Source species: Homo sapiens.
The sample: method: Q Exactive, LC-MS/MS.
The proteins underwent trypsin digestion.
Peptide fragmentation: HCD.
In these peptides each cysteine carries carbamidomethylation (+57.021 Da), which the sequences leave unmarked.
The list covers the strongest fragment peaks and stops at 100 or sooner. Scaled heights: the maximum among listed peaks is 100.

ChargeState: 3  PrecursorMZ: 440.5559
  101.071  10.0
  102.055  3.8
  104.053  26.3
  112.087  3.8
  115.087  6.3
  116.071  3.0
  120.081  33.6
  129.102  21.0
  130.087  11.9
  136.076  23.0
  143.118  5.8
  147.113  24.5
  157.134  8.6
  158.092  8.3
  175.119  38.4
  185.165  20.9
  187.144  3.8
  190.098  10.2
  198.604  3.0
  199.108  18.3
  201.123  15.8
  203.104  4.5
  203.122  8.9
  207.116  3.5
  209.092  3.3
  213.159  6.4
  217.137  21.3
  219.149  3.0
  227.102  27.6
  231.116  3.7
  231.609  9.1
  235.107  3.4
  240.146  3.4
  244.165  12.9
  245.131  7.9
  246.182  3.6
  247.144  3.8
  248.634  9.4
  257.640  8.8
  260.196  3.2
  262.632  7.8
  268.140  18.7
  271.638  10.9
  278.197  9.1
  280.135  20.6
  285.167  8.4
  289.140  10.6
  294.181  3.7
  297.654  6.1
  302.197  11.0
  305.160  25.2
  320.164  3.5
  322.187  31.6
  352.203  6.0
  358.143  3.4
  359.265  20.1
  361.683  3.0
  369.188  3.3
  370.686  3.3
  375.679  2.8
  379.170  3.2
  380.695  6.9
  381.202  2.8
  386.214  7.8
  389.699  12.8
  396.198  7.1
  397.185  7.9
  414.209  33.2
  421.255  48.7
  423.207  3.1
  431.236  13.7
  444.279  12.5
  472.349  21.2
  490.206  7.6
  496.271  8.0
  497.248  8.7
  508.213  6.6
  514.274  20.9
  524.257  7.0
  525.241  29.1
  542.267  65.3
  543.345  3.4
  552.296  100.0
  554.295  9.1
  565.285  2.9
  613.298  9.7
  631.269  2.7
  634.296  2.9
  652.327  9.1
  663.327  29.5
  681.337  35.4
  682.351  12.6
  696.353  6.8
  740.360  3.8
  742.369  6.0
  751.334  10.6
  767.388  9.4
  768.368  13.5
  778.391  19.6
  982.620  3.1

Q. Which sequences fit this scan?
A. QREQPEMVFR - 0.99

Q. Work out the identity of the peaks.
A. y1 = 175.12; y2 = 322.19; y3 = 421.26; y4 = 552.30; y5 = 681.34; y6 = 778.39; y6^2+ = 389.70; b2 = 285.17; b3 = 414.21; b4 = 542.27; b4^2+ = 271.64; b5^2+ = 320.16; b6 = 768.37; y1-NH3 = 158.09; y2-NH3 = 305.16; y5-H2O = 663.33; y6-H2O^2+ = 380.70; b2-NH3 = 268.14; b3-H2O = 396.20; b3-NH3 = 397.19; b3-H2O^2+ = 198.60; b4-H2O = 524.26; b4-NH3 = 525.24; b4-H2O^2+ = 262.63; b6-NH3 = 751.33; b6-H2O^2+ = 375.68; a1 = 101.07; a3 = 386.21; a4 = 514.27; internal-PE-CO = 199.11; internal-MV-CO = 203.12; internal-PE-H2O = 209.09; internal-VF-CO = 219.15; internal-PE = 227.10; internal-MV = 231.12; internal-VF = 247.14; internal-PEM = 358.14; Imm-E = 102.06; Imm-M = 104.05; Imm-R-NH3 = 112.09; Imm-F = 120.08

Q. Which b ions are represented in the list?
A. b2, b3, b4, b5 and b6.